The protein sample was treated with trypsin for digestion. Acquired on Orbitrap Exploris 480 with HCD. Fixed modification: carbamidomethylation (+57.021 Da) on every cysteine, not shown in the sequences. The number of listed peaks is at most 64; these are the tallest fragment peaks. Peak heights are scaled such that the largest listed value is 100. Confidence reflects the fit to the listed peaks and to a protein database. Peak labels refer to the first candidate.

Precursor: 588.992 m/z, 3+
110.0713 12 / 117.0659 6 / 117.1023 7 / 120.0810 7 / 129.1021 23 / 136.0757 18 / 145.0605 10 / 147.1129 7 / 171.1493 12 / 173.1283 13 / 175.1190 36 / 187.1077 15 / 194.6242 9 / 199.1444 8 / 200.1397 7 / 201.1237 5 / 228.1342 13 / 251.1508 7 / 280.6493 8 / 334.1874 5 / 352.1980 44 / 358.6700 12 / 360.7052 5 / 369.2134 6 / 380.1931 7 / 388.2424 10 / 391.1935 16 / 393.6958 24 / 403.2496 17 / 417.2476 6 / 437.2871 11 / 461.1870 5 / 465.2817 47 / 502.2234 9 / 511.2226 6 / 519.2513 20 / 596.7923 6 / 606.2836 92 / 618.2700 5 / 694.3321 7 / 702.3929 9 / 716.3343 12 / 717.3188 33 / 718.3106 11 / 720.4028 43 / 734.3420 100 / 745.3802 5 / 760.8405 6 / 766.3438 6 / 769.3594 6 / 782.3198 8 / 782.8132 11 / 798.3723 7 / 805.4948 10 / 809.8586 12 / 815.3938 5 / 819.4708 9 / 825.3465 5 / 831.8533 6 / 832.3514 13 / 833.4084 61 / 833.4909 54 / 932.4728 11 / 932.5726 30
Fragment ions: y1 +R (175.1190), y3 +SE (391.1935), y4 +Q (519.2513), y5 +S (606.2836), y6 +Q (734.3420), y7 +V (833.4084), y8 +V (932.4728), b3 +ITH (352.1980), b4 +L (465.2817), b7 +PTG (720.4028), b7++ (360.7052), b8 +I (833.4909), b8++ (417.2476), y4-NH3 (502.2234), y6-H2O (716.3343), y6-NH3 (717.3188), y6-H2O++ (358.6700), y7-H2O (815.3938), b3-H2O (334.1874), b7-H2O (702.3929), a4 (437.2871), a8 (805.4948), internal-VV-CO (171.1493), internal-VV (199.1444), internal-VQ-CO (200.1397), internal-VQ (228.1342), internal-HL (251.1508), internal-LPTG (369.2134), imm. H (110.0713)
Call: ITHLPTGIVVQSQSER (0.99)
Modified residues: none; Elemental formula: C76H129N23O25; Calculated monoisotopic mass: 1763.9530 Da; Share of listed intensity explained: 67%; Cleavages seen: 10 of 15; Observed mass: 1763.954 Da; Order taken from the database: I1-H3, P5-G7, S14-E15